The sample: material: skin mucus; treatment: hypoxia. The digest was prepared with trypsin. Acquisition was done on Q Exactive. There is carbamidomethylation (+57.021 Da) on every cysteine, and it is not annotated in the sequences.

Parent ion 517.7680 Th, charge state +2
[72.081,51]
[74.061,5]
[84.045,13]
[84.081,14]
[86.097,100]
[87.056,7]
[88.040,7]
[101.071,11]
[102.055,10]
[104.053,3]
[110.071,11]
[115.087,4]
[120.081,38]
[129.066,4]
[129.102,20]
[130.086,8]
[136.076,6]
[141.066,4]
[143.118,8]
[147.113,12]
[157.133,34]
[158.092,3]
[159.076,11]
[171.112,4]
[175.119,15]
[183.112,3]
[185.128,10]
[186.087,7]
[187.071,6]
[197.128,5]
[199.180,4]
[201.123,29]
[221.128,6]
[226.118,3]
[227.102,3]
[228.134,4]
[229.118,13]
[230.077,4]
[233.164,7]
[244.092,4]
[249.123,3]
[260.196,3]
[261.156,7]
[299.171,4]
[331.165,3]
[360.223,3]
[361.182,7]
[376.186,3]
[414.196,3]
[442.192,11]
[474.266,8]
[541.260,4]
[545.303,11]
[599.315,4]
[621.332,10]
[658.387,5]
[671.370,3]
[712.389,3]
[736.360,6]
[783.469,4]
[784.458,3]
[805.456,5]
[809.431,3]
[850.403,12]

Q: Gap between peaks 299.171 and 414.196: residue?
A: The gap amounts to 115.025; the matching residue is aspartate (D) at residue mass 115.027.

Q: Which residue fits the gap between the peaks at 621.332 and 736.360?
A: Peak-to-peak difference 115.028; matches aspartate (D), residue mass 115.027.

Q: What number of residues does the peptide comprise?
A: The peptide is 9 residues long.

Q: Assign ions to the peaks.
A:
m/z 86.10: L/I immonium
m/z 87.06: N immonium
m/z 88.04: D immonium
m/z 120.08: F immonium
m/z 157.13: a2
m/z 158.09: y1-17
m/z 175.12: y1
m/z 185.13: b2
m/z 299.17: b3
m/z 361.18: y3
m/z 414.20: b4
m/z 474.27: y4
m/z 621.33: y5
m/z 736.36: y6
m/z 850.40: y7

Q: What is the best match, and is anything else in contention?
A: ALNDFLADR, confident
Probably mixed in: DLFLGQVNK, charge 2, m/z 517.29; its peaks: y1 147.11, b2 229.12, y2 261.16, y3 360.22, b3 376.19, y5 545.30, y6 658.39, y7 805.46